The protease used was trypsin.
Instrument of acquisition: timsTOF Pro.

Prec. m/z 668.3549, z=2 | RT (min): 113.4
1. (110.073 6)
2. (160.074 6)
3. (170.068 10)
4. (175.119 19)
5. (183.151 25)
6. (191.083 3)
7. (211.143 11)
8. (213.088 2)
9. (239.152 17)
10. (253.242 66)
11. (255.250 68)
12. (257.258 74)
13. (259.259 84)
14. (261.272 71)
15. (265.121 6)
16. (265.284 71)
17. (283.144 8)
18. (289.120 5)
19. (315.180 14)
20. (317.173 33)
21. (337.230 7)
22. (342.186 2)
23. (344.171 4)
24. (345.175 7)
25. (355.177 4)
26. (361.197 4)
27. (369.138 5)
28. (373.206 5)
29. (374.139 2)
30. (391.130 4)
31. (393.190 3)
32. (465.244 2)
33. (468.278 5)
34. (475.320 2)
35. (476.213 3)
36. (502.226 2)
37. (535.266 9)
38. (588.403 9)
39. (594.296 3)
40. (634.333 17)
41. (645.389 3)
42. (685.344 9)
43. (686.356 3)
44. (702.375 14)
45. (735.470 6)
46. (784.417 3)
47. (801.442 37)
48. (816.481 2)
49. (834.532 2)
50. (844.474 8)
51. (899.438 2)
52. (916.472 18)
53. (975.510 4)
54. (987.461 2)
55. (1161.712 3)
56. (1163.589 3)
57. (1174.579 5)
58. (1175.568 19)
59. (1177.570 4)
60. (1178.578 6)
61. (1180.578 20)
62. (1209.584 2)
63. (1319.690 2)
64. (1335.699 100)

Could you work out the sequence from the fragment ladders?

Precursor (2+) at m/z 668.3549: neutral mass 1334.695 Da.

y fragments, read from the C-terminus, starting with one water and one proton (19.018):
y1 175.119: +156.101 = R
y2 361.197: +186.078 = W
y ion 702.375: +341.178 = a stretch that the mass alone does not identify
y ion 801.442: +99.067 = V
y ion 916.472: +115.030 = D
Between the last y ion and the whole peptide (MH+): 419.23 = D with the terminal +304.21

Starting from a proton (1.007), the b series reads from the N-terminus:
b2 535.266: +534.259 = tentatively D + D, after taking off the terminal +304.21
b3 634.333: +99.067 = V
b5 844.474: +210.141 = possibly L/I + P (order not shown)
b6 975.510: +131.036 = M
From the last b ion up to MH+ less water: 342.18 = possibly R + W (order not shown)

So far the sequence reads [TMTpro]-DDV{210.141}MWR, with masses in place of the unread parts.

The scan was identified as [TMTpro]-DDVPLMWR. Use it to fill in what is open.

The gap of 210.141 is PL, calculated 210.137.
Its calculated mass is 1334.698 Da, and the precursor gives 1334.695.

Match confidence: very strong
Peak annotations: 175.12 is y1+ +R; 361.20 is y2+ +W; 702.38 is y5+ +PLM; 801.44 is y6+ +V; 916.47 is y7+ +D; 535.27 is b2+ +[TMTpro]-DD; 634.33 is b3+ +V; 844.47 is b5+ +PL; 975.51 is b6+ +M; 344.17 is y2-NH3+; 685.34 is y5-NH3+; 784.42 is y6-NH3+; 899.44 is y7-NH3+; 816.48 is a5+; 1335.70 is precursor+